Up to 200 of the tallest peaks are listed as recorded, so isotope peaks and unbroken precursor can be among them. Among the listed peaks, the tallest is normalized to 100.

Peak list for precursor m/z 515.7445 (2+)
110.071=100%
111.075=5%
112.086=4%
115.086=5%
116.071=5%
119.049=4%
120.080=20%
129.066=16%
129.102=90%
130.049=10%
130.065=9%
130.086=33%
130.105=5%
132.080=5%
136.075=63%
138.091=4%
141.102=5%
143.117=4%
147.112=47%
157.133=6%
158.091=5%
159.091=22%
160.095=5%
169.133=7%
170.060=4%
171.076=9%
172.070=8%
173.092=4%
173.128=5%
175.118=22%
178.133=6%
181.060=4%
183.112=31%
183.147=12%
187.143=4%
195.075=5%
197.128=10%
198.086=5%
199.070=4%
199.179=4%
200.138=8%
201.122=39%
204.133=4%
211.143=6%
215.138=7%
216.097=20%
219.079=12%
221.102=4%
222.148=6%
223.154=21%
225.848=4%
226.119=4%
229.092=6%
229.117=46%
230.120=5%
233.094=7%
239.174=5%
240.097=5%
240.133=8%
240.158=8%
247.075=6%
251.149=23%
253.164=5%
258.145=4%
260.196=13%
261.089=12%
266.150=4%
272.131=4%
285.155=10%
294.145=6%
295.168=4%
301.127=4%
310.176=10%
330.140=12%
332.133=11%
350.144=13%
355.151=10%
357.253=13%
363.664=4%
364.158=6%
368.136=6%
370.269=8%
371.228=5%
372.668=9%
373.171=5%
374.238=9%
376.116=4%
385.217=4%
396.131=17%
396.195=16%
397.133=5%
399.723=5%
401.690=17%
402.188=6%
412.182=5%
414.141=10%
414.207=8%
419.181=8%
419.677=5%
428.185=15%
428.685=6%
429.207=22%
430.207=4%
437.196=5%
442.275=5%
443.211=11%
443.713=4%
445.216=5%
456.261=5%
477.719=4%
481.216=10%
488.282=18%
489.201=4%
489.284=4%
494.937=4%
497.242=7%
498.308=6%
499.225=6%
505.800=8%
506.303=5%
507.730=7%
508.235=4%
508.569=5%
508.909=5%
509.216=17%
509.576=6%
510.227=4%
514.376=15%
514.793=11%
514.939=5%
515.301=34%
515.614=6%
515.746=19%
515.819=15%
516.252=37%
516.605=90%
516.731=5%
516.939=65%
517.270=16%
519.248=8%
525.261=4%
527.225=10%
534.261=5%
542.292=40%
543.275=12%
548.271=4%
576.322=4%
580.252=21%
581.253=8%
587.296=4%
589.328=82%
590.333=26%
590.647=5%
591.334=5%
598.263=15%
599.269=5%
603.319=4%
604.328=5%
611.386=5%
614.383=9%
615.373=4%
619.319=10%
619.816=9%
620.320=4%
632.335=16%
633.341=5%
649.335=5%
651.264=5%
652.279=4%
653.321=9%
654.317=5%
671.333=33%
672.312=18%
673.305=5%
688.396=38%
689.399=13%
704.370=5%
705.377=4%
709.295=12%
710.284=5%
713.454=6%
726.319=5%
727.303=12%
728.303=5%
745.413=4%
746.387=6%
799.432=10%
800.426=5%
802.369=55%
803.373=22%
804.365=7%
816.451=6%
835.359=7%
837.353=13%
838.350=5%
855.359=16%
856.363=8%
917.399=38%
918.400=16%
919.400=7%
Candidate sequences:
1. LDMEID[Dehydrated]GQK - 80%
2. none of these - 20%
Observed mass: 1029.474 Da
Assigned peaks:
147.11: y(1)
429.21: y(4)
542.29: y(5)
671.33: y(6)
802.37: y(7)
401.69: y(7)^2
917.40: y(8)
229.12: b(2)
489.20: b(4)
129.10: y(1)-H2O
130.09: y(1)-NH3
258.15: y(2)-NH3
412.18: y(4)-NH3
525.26: y(5)-NH3
653.32: y(6)-H2O
201.12: a(2)
515.75: parent^2
376.12: int(DME)
230.12: b(2) 13C
402.19: y(7)^2 13C
430.21: y(4) 13C
803.37: y(7) 13C
918.40: y(8) 13C
919.40: y(8) 13C2

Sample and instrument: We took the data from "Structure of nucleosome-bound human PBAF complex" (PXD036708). Sample source (organism): Homo sapiens. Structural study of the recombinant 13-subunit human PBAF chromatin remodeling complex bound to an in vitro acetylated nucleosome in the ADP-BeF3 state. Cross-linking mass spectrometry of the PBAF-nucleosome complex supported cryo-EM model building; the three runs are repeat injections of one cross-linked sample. Experimental condition: strain: Expi293F; material: purified recombinant PBAF complex bound to acetylated nucleosome; treatment: DSS cross-linking with ADP-BeF3. Digestion of the proteins employed trypsin. Instrument = Q Exactive; fragmentation = HCD.